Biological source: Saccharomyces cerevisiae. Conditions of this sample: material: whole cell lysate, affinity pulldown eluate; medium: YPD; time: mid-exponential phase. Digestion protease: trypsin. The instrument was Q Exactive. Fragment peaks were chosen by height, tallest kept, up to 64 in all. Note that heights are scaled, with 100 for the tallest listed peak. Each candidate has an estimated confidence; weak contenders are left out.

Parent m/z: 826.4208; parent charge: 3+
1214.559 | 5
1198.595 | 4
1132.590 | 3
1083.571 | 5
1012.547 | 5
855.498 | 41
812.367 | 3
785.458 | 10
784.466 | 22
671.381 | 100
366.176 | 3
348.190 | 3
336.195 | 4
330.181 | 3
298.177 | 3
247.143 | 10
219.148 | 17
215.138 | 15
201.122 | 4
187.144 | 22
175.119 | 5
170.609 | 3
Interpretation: FVTISVHEVADM(+15.99)NYAIPANTIR
Confidence: probable
Monoisotopic mass: 2476.2420 Da | Precursor error: -0.6 ppm | Species: Saccharomyces cerevisiae | Measured neutral mass: 2476.241 Da | Stretches of unproven order: F1-V2, I4-V9, N13-Y14, P17-I21
What each peak is: y1 at 175.119, TI-CO internal at 187.144, VT internal at 201.122, TI internal at 215.138, a2 at 219.148, b2 at 247.143, b3-H2O at 330.181, y6++ at 336.195, b3 at 348.190, VHE internal at 366.176, y6 at 671.381, y7 at 784.466, y8 at 855.498, b9 at 1012.547, b10 at 1083.571, y10 at 1132.590, b11 at 1198.595